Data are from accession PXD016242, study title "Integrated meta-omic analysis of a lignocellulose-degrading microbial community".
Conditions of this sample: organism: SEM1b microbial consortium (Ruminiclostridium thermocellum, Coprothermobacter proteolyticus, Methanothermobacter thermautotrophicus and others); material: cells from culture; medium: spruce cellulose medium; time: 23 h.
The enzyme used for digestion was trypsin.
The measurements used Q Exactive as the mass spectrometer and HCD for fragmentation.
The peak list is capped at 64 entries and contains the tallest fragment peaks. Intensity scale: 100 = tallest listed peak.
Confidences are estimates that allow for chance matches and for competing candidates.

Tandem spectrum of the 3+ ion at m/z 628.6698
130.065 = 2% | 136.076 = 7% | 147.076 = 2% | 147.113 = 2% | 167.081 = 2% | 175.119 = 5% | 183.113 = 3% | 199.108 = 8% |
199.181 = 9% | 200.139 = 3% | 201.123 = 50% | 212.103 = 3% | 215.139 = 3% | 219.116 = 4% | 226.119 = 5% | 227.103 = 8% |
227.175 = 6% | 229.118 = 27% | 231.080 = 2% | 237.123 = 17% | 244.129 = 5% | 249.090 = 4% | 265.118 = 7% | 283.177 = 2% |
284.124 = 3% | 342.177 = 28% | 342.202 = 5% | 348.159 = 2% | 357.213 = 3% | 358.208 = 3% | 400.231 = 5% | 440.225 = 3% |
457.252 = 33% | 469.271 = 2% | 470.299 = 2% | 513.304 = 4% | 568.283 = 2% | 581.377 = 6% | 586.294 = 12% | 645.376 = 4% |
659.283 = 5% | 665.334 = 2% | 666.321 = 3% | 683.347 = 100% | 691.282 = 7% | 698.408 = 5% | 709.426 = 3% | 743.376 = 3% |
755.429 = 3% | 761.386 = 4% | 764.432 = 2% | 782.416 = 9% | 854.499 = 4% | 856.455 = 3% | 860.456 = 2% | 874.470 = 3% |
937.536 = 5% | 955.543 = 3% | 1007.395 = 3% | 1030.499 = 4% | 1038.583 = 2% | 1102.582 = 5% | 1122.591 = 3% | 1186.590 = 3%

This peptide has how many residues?
18 residues.

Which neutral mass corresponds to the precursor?
Computed: 1882.988 Da. Method: (m/z − 1.00728) × 3.

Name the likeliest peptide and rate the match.
DLIDKIGVTM[Oxidation]VPEGPAGR, very high, 99%

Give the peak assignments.
175.12 y1 | 199.11 internal PE-CO | 199.18 internal LI-CO | 201.12 a2 | 226.12 internal GPA | 227.10 internal PE | 227.18 internal LI | 229.12 b2 | 231.08 internal TM[Oxidation]-H2O | 244.13 internal DK | 249.09 internal TM[Oxidation] | 284.12 internal PEG | 342.18 y7²⁺ | 342.20 b3 | 348.16 internal VTM[Oxidation] | 357.21 internal IDK | 400.23 y4 | 440.23 y5-NH3 | 457.25 y5 | 469.27 b9-H2O²⁺ | 470.30 internal LIDK | 568.28 y6-H2O | 586.29 y6 | 665.33 y7-H2O | 666.32 y7-NH3 | 683.35 y7 | 698.41 b6 | 755.43 b7 | 782.42 y8 | 854.50 b8 | 937.54 b9-H2O | 955.54 b9 | 1030.50 y10 | 1038.58 b10-CH4SO | 1102.58 b10 | 1122.59 y12-CH4SO | 1186.59 y12

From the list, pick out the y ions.
y1, y4, y5, y6, y7, y8, y10 and y12.

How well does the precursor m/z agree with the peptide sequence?
Since the calculated m/z is 628.6680, the error works out to +2.8 ppm.

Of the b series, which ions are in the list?
b2, b3, b6, b7, b8, b9 and b10.

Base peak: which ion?
Assignment for m/z 683.347: y7, i.e. the last 7 residues (PEGPAGR), charge 1+.